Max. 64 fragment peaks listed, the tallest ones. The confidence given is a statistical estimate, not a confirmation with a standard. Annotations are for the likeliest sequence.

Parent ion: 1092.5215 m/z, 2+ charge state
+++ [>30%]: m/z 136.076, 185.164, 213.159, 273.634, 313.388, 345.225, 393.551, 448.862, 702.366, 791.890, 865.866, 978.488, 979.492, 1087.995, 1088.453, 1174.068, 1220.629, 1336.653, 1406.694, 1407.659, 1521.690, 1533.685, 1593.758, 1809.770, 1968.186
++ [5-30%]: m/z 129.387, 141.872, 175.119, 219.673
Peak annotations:
175.12: y1
345.23: y3
702.37: y6
978.49: y8
1220.63: y10
1406.69: y12
1521.69: y13
213.16: b2
185.16: a2
136.08: imm. Y
979.49: y8 isotope
Assignment: VLYSEADADELFEEVEGLR
Confidence: 90%
Elemental formula: C96H146N22O36 | Calculated monoisotopic mass: 2183.0270 Da | Precursor mass error: +0.7 ppm | Bond coverage: 8 of 18 | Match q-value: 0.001 | Neutral mass: 2183.028 Da | Peptide ends: one end was not made by the enzyme

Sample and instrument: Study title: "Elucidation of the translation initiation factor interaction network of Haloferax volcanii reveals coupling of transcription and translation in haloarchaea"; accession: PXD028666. The sample was prepared from Haloferax volcanii. The sample: material: cytoplasmic extract, nickel affinity eluate; extract: His6-tag co-affinity isolation, tryptic digest. enzyme=trypsin. Acquisition details: instrument LTQ Orbitrap Velos, fragmentation HCD.